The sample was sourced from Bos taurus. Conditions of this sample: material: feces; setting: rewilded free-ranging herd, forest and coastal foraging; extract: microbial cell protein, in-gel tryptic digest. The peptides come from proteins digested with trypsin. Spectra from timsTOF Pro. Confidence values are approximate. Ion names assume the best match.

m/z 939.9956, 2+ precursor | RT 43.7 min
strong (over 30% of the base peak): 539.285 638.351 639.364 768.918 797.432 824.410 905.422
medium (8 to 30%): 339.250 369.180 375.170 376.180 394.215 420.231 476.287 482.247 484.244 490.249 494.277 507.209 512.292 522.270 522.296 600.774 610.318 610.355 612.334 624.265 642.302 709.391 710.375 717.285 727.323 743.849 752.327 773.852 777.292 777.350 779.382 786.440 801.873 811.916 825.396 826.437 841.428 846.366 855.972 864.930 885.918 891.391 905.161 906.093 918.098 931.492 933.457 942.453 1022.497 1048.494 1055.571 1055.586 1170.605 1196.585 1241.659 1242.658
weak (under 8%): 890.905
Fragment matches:
y4	476.287
y7	786.440
y10	1055.586
y11	1170.605
y12	1241.659
y15++	768.918
y16++	797.432
b6	539.285
b7	638.351
b8	709.391
b9	824.410
b11	1022.497
y12-H2O++	612.334
a7	610.355
parent-NH3++	931.492
y12 M+1	1242.658
Candidate: LGDGPVVADPTAPNVTVTR (99%)
Modified residues: none | Chemical formula: C81H135N23O28 | Theoretical neutral mass: 1877.9847 Da | Matched intensity: 42% | Measured neutral mass: 1877.977 Da | Residues whose order the peaks leave open: L1-D3, P5-V6, P10-T11, P13-V15, T16-R19